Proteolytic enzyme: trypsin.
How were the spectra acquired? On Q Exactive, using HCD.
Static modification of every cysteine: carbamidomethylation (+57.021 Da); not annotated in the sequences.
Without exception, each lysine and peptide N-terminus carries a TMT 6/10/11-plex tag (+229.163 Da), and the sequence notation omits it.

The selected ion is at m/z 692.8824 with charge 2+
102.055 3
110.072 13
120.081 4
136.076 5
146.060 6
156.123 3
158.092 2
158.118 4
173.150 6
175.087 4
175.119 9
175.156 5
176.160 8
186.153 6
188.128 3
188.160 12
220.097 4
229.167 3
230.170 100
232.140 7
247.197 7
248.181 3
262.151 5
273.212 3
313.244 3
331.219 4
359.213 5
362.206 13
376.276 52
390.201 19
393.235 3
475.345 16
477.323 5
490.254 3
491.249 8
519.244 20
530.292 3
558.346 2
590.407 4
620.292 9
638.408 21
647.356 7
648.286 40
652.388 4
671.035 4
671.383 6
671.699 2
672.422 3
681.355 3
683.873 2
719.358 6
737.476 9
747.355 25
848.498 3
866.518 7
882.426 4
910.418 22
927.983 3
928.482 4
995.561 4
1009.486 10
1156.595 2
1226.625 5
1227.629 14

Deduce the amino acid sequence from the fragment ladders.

Given a precursor m/z of 692.8824 and a charge of 2+, the neutral mass equals 1383.750 Da.

y series (read from the C-terminus; start 19.018, water plus a proton):
y1 376.276: +357.258 = K(+229.16)
y2 475.345: +99.069 = V
y3 638.408: +163.063 = Y
y4 737.476: +99.068 = V
y5 866.518: +129.042 = E
y6 995.561: +129.043 = E
Beyond the last y ion, up to the whole peptide (MH+): 389.20 = C(+57.02) with the terminal +229.16

From the N-terminus, the b series, with one proton (1.007) as its origin:
b1 390.201: +389.194 = C(+57.02) with the terminal +229.16
b2 519.244: +129.043 = E
b3 648.286: +129.042 = E
b4 747.355: +99.069 = V
b5 910.418: +163.063 = Y
b6 1009.486: +99.068 = V
Last b -> MH+ - H2O (whole peptide): 357.26 = K(+229.16)

The peptide CEEVYVK is the match, with a theoretical mass of 1383.747 Da.

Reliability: very strong
Ion assignments: 376.276 -> y1; 475.345 -> y2; 638.408 -> y3; 737.476 -> y4; 866.518 -> y5; 995.561 -> y6; 390.201 -> b1; 519.244 -> b2; 648.286 -> b3; 747.355 -> b4; 910.418 -> b5; 1009.486 -> b6; 362.206 -> a1; 491.249 -> a2; 620.292 -> a3; 719.358 -> a4; 882.426 -> a5; 683.873 -> precursor-H2O(2+); 102.055 -> immonium E; 136.076 -> immonium Y; 230.170 -> tag ion